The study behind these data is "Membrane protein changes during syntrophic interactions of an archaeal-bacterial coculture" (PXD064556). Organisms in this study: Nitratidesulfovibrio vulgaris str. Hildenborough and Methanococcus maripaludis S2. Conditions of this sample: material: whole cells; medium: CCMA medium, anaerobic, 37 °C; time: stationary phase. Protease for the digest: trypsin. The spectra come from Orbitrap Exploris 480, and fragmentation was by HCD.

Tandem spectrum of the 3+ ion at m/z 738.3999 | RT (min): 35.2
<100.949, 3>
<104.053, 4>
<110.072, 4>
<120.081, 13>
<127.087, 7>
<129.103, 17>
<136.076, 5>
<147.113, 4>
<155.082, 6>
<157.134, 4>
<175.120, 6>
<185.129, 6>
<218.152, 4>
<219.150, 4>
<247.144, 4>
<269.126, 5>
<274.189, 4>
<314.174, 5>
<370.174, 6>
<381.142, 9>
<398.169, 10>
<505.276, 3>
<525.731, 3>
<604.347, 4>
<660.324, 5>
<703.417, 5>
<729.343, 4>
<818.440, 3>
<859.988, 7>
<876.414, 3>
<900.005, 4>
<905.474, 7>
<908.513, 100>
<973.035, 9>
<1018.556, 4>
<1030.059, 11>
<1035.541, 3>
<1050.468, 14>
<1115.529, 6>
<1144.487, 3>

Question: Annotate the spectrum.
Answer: 175.120 -> y1, 505.276 -> y4, 604.347 -> y5, 703.417 -> y6, 818.440 -> y7, 905.474 -> y8, 1018.556 -> y9, 859.988 -> y16++, 908.513 -> y17++, 973.035 -> y18++, 1030.059 -> y19++, 155.082 -> b2, 269.126 -> b3, 398.169 -> b4, 900.005 -> y17-NH3++, 381.142 -> b4-NH3, 127.087 -> a2, 370.174 -> a4, 314.174 -> DVV internal, 120.081 -> imm F

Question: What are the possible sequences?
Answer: GPNEPGGIRFGILSDVVQTTR [high]

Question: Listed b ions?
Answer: b2, b3 and b4.

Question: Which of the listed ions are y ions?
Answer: y1, y4, y5, y6, y7, y8, y9, y16, y17, y18 and y19.